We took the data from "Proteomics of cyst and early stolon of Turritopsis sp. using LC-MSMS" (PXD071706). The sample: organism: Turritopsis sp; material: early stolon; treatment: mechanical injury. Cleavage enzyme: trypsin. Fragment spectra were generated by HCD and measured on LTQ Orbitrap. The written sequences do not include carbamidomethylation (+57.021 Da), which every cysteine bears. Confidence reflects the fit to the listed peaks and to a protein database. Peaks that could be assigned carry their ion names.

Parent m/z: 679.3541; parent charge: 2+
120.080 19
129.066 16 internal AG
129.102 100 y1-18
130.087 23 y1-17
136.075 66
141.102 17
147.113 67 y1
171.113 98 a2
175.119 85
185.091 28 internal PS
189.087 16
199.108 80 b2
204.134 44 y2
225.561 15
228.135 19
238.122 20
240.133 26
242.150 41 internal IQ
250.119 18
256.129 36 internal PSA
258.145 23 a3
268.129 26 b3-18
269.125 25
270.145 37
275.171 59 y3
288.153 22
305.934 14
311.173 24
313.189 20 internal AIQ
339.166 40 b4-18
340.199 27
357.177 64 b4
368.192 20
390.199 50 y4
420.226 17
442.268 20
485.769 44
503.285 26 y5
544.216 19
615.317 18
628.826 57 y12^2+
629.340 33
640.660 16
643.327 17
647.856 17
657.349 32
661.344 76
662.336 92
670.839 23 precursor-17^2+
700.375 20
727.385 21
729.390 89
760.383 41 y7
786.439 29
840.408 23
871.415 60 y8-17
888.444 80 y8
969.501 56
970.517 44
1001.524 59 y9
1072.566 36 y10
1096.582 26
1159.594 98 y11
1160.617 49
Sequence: TPSAIQEQLDAGK, high, 99%
Modifications: none
Formula: C57H96N16O22
Mass error: +3.8 ppm
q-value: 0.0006
Precursor neutral mass: 1356.694 Da